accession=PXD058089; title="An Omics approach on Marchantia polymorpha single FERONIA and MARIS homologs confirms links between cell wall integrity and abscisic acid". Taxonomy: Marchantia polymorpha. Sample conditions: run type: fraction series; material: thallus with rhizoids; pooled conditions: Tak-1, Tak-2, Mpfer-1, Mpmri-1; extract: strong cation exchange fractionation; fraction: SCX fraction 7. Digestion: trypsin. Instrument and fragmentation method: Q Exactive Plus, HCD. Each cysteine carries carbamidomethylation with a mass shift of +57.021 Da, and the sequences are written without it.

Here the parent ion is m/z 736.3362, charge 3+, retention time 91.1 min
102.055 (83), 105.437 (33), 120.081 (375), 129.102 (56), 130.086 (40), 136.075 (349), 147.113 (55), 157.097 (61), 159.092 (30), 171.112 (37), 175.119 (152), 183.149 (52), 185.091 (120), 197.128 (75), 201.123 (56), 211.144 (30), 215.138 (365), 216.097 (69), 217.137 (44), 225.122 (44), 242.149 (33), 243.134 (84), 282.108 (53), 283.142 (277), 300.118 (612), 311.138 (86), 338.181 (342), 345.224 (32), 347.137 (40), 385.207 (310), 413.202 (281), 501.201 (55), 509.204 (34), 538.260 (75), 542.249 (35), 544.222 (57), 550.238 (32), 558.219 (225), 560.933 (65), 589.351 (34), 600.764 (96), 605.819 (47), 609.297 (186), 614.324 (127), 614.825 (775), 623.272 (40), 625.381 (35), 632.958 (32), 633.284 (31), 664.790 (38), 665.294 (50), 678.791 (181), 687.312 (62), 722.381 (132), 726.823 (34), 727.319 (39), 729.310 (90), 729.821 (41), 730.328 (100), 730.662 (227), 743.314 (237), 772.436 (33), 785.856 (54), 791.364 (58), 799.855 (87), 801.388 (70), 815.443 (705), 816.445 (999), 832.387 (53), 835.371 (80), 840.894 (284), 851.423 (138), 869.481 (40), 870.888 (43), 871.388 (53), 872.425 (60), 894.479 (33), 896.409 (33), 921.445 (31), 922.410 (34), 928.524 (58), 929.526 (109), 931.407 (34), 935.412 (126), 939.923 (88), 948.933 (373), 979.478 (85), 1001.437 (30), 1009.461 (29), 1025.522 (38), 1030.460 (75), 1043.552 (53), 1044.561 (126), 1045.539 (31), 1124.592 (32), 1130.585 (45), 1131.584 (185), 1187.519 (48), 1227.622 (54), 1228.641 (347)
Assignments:
- 175.119: y1
- 338.181: y2
- 538.260: y4
- 609.297: y5
- 722.381: y6
- 851.423: y7
- 979.478: y8
- 840.894: y14²⁺
- 948.933: y16²⁺
- 632.958: y16³⁺
- 1030.460: y17²⁺
- 687.312: y17³⁺
- 311.138: b2
- 678.791: y11-NH3²⁺
- 726.823: y12-H2O²⁺
- 727.319: y12-NH3²⁺
- 832.387: y14-NH3²⁺
- 896.409: y15-H2O²⁺
- 939.923: y16-H2O²⁺
- 509.204: b4-H2O
- 283.142: a2
- 730.328: precursor-H2O³⁺
- 730.662: precursor-NH3³⁺
- 385.207: int(ELAA)
- 102.055: immonium E
- 120.081: immonium F
- 136.075: immonium Y
Peptide matches:
1. FYSEPIPENLQELAAEYR and a calcium ion in place of two protons (+37.947 Da), position not fixed by the fragments (very likely)
Precursor neutral mass: 2205.987 Da